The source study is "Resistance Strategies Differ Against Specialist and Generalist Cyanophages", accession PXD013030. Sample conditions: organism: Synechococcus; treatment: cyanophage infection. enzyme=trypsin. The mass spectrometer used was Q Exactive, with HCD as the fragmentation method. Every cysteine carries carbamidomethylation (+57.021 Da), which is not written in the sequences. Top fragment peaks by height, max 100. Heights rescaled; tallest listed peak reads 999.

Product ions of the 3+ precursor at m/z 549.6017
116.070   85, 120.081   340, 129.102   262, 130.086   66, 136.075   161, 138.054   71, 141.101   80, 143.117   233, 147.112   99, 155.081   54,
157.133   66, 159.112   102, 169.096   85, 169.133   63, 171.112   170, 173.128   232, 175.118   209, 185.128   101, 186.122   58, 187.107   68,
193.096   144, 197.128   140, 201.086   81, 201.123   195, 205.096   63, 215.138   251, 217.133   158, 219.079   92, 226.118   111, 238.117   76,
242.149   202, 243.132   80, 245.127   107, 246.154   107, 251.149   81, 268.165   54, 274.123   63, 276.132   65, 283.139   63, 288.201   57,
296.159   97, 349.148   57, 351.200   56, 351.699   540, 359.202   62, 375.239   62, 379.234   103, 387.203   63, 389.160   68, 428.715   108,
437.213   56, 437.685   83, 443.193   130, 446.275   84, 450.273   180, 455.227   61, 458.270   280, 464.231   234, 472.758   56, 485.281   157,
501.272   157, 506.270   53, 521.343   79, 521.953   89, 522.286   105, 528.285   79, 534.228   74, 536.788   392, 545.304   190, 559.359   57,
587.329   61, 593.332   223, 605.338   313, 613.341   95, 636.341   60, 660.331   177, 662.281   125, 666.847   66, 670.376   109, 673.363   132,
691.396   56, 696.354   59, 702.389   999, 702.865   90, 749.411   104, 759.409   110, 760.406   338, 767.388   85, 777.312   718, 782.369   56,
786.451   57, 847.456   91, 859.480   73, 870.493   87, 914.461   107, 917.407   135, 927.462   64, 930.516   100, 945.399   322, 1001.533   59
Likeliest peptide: DRFDQDPAPFVSRP
Certainty: 99%
PTMs: none
Formula: C73H107N21O23
Monoisotopic mass: 1645.7849 Da
Intensity explained: 31%
Backbone bonds with an ion: 9 of 13
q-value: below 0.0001
Precursor neutral mass: 1645.783 Da
Annotated peaks: 116.070 [y1] | 120.081 [imm F] | 351.699 [y6(2+)] | 359.202 [y3] | 389.160 [b6(2+)] | 437.685 [b7(2+)] | 458.270 [y4] | 534.228 [b4] | 587.329 [y5-18] | 605.338 [y5] | 662.281 [b5] | 702.389 [y6] | 777.312 [b6] | 917.407 [a8] | 945.399 [b8]